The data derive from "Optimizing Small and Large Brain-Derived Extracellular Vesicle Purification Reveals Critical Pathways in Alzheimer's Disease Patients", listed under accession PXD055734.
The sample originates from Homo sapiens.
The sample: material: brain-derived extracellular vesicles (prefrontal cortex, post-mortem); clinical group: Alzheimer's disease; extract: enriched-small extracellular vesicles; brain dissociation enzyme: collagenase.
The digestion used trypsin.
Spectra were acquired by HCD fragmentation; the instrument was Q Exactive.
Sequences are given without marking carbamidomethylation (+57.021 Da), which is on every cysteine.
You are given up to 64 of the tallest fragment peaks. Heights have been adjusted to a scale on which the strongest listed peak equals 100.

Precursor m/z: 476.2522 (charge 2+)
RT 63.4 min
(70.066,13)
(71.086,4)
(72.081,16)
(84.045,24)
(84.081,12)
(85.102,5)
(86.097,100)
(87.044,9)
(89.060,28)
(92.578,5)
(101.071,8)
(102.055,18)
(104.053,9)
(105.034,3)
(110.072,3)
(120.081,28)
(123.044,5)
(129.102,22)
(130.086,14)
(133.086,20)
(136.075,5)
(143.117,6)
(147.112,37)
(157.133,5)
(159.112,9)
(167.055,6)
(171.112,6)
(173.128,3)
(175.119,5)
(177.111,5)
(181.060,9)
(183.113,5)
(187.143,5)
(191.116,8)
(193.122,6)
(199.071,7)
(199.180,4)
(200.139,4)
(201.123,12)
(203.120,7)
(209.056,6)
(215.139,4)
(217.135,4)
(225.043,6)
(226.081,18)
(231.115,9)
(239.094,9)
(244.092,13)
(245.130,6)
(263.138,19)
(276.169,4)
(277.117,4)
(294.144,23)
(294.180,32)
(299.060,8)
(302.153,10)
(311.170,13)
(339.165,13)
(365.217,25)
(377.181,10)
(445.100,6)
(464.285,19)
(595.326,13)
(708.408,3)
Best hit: ENIMVAFK (very strong, 99%)
PTMs: none; Chemical formula: C43H70N10O12S; Calculated monoisotopic mass: 950.4895 Da; Error: +0.3 ppm; Intensity explained: 60%; Cleavages seen: 6 of 7; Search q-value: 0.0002; Taxon: Homo sapiens
Peak assignments:
(70.066,13) (?)
(71.086,4) (?)
(72.081,16) (imm V)
(84.045,24) (imm E-H2O)
(84.081,12) (imm K-NH3)
(85.102,5) (?)
(86.097,100) (imm L/I)
(87.044,9) (?)
(89.060,28) (?)
(92.578,5) (?)
(101.071,8) (?)
(102.055,18) (a1)
(104.053,9) (imm M)
(105.034,3) (?)
(110.072,3) (?)
(120.081,28) (imm F)
(123.044,5) (?)
(129.102,22) (y1-H2O)
(130.086,14) (y1-NH3)
(133.086,20) (?)
(136.075,5) (?)
(143.117,6) (int. VA-CO)
(147.112,37) (y1)
(157.133,5) (?)
(159.112,9) (?)
(167.055,6) (?)
(171.112,6) (int. VA)
(173.128,3) (?)
(175.119,5) (?)
(177.111,5) (?)
(181.060,9) (?)
(183.113,5) (?)
(187.143,5) (?)
(191.116,8) (?)
(193.122,6) (?)
(199.071,7) (?)
(199.180,4) (?)
(200.139,4) (?)
(201.123,12) (?)
(203.120,7) (int. MV-CO)
(209.056,6) (?)
(215.139,4) (?)
(217.135,4) (int. IM-CO)
(225.043,6) (?)
(226.081,18) (b2-H2O)
(231.115,9) (int. MV)
(239.094,9) (?)
(244.092,13) (b2)
(245.130,6) (int. IM)
(263.138,19) (?)
(276.169,4) (y2-H2O)
(277.117,4) (?)
(294.144,23) (?)
(294.180,32) (y2)
(299.060,8) (?)
(302.153,10) (int. MVA)
(311.170,13) (?)
(339.165,13) (b3-H2O)
(365.217,25) (y3)
(377.181,10) (?)
(445.100,6) (?)
(464.285,19) (y4)
(595.326,13) (y5)
(708.408,3) (y6)